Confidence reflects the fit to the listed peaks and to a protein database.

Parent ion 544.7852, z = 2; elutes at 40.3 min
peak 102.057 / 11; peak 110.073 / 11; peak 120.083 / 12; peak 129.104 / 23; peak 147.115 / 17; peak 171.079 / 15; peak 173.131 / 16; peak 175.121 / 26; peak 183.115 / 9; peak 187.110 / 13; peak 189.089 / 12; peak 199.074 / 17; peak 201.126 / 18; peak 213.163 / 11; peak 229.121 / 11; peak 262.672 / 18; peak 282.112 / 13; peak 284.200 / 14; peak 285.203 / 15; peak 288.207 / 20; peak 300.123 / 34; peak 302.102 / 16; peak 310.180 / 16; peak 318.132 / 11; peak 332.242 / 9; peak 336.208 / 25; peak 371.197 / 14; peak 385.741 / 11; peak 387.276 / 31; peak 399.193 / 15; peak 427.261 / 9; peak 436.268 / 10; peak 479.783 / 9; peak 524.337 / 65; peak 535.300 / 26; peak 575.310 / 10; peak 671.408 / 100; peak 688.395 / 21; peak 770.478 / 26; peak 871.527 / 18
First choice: AN[+0.9840]DVIEIEGK 65%
Observed mass: 1087.556 Da
Labelled peaks: y1-H2O = 129.104, y6 = 688.395, y1 = 147.115, b3 = 302.102, y2-NH3 = 187.110, y5 = 575.310

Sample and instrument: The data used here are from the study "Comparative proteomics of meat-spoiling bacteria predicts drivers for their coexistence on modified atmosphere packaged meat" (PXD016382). The sample: material: bacterial cells; medium: meat simulation medium; time: exponential growth phase. Peptides were generated by digestion with trypsin. The instrument in this experiment was Q Exactive HF-X; ions were fragmented by HCD.